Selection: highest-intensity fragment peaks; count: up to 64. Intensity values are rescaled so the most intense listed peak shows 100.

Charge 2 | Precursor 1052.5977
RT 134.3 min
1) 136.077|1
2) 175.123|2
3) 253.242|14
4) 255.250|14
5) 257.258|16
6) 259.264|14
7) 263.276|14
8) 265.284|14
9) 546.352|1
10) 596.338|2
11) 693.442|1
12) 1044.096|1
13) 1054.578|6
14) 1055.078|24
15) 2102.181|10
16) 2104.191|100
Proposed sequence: [TMTpro]-AGYPQYVSQILEK[TMTpro] 60%
Measured neutral mass: 2103.181 Da
Ions assigned:
136.077,immonium Y
596.338,b3
693.442,y3
1044.096,prec-17^2+
2104.191,prec

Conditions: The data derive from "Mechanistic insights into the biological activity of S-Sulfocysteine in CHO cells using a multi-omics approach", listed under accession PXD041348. The sample was prepared from Cricetulus griseus. Recorded for this sample: run type: fraction series; strain: CHO-K1 GS; material: cells; extract: tryptic peptides, high pH reversed-phase fraction; fraction: fraction 3. Cleaved with trypsin. Mass spectrometer: timsTOF Pro.